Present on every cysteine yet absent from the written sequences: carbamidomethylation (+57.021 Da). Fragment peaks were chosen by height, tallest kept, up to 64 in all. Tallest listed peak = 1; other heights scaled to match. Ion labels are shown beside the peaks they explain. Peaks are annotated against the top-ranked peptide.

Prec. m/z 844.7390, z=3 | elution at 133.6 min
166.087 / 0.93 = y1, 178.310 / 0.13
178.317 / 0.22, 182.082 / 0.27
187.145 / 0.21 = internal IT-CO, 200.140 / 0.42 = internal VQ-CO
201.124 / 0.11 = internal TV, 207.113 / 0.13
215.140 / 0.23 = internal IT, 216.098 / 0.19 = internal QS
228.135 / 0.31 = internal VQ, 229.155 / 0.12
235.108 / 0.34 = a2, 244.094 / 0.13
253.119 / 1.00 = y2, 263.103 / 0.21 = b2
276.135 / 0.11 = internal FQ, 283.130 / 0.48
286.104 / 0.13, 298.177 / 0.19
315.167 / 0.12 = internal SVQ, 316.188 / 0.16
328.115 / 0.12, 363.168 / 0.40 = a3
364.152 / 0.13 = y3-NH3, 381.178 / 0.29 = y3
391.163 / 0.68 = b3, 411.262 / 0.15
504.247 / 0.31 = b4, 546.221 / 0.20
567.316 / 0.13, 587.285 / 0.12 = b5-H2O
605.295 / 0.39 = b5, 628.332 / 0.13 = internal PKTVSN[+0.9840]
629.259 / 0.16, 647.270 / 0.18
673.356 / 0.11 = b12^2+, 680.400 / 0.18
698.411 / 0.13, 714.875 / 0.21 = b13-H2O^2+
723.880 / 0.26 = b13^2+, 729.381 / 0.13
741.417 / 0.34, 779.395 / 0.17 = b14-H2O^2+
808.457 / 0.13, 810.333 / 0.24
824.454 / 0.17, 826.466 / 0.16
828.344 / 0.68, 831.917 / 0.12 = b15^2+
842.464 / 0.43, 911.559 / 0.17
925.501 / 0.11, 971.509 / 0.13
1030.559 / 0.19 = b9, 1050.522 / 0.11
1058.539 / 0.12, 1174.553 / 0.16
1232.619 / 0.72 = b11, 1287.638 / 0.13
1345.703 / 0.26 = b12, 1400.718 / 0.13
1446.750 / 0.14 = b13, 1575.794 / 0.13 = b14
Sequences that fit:
- DFQITPKTVSN[+0.9840]LTESSSESVQSF | secure, 98%
Modified residues: deamidation on N11; Precursor error: +1.4 ppm; Intensity explained: 58%; Bond coverage: 13 of 22; Organism: Homo sapiens; Observed mass: 2531.195 Da; Stretches of unproven order: D1-F2, P6-V9, S10-N11, S16-V20

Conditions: The sample analysed here came from Homo sapiens. The sample: method: Orbitrap Fusion Lumos, chymotrypsin digest, EThcD. Enzyme used for proteolysis: chymotrypsin. Method used for fragmentation: HCD.